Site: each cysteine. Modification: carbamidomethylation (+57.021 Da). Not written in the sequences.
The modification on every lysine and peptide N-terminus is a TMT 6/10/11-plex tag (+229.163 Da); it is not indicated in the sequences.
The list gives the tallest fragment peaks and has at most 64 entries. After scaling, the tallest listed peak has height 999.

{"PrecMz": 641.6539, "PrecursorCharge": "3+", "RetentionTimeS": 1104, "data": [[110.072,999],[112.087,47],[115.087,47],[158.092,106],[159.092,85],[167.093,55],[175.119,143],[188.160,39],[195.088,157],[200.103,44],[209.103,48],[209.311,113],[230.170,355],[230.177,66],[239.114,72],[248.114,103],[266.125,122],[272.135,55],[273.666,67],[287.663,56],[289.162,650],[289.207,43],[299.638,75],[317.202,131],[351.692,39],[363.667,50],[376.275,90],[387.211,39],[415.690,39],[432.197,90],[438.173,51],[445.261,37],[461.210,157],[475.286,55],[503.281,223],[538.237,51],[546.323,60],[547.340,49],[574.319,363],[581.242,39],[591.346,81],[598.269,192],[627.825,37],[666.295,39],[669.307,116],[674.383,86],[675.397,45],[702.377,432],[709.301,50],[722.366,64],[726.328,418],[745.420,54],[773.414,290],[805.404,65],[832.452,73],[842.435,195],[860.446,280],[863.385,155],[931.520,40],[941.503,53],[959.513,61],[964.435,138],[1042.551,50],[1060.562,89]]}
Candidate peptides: {"SWAQASVTHGAHGDGGR": "almost certain"}
Chemical formula: C78[13C]4H124N27[15N]O26 | Bonds covered: 14 of 16 | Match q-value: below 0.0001 | From protein: Protein PRRC2A (PRRC2A, P48634) | Position in protein: 141-157 | Order taken from the database: G13-D14
Fragment matches:
110.072: immonium H
112.087: immonium R-NH3
158.092: y1-NH3
159.092: immonium W
167.093: internal HG-CO
175.119: y1
195.088: internal HG
200.103: internal AQ
209.103: internal AH
230.170: tag ion
239.114: internal TH
266.125: internal HGA
272.135: y3-NH3
289.162: y3
289.207: a1
299.638: y6^2+
317.202: b1
363.667: y8^2+
432.197: y9^2+
461.210: y5
475.286: a2
503.281: b2
546.323: a3
574.319: b3
581.242: y6-NH3
598.269: y6
627.825: b10^2+
669.307: y7
674.383: a4
702.377: b4
709.301: y8-NH3
726.328: y8
745.420: a5
773.414: b5
832.452: a6
842.435: b6-H2O
860.446: b6
863.385: y9
931.520: a7
941.503: b7-H2O
959.513: b7
964.435: y10
1042.551: b8-H2O
1060.562: b8

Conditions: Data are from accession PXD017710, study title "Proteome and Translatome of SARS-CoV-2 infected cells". Material from Homo sapiens was analysed. Experimental condition: run type: fraction series; material: cells; fraction: 7. Enzyme: trypsin. Instrument: Q Exactive HF (fragmentation by HCD).